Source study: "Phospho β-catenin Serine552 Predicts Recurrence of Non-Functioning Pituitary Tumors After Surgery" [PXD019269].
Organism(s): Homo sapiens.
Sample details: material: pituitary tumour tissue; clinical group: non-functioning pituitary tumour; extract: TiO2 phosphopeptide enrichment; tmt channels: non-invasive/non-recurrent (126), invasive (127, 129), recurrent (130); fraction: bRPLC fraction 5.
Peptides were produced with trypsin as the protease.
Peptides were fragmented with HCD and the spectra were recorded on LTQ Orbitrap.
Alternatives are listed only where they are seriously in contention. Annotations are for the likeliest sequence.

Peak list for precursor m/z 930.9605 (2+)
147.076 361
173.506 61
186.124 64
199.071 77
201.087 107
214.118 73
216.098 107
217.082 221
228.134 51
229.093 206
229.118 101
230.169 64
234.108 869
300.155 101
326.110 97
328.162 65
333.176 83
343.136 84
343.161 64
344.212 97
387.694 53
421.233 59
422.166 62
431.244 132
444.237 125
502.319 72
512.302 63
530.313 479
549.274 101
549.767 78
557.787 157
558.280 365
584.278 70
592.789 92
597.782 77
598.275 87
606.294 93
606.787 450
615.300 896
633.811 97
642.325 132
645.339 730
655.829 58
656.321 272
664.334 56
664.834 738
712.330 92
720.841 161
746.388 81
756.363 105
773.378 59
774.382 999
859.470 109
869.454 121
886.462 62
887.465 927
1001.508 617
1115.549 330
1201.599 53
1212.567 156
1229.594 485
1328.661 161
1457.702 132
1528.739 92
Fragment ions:
- 147.076: y1
- 234.108: y2
- 333.176: y3
- 344.212: b1
- 431.244: b2
- 530.313: b3
- 645.339: b4
- 774.382: b5
- 887.465: b6
- 1001.508: b7
- 1115.549: b8
- 1229.594: b9
- 1328.661: b10
- 1457.702: b11
- 1528.739: b12
- 216.098: y2-H2O
- 217.082: y2-NH3
- 615.300: y6-NH3
- 512.302: b3-H2O
- 869.454: b6-H2O
- 1212.567: b9-NH3
- 502.319: a3
- 746.388: a5
- 859.470: a6
- 1201.599: a9
- 186.124: internal NV-CO
- 201.087: internal EA
- 214.118: internal NV
- 228.134: internal LN
- 229.093: internal NN
- 229.118: internal VE
- 300.155: internal VEA
- 328.162: internal NNV
- 343.136: internal NNN
- 343.161: internal NVE
- 230.169: tag ion
Assignment: [TMT6plex]-NSVDELNNNVEAVSQ - 99%
PTMs: a TMT 6/10/11-plex tag on the N-terminus; Molecular formula: C73[13C]4H126N21[15N]O31; Precursor mass error: +0.0 ppm; Share of listed intensity explained: 70%; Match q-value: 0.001; Organism: Homo sapiens; Peptide ends: one end was not made by the enzyme; Order not fixed by the main ion series: none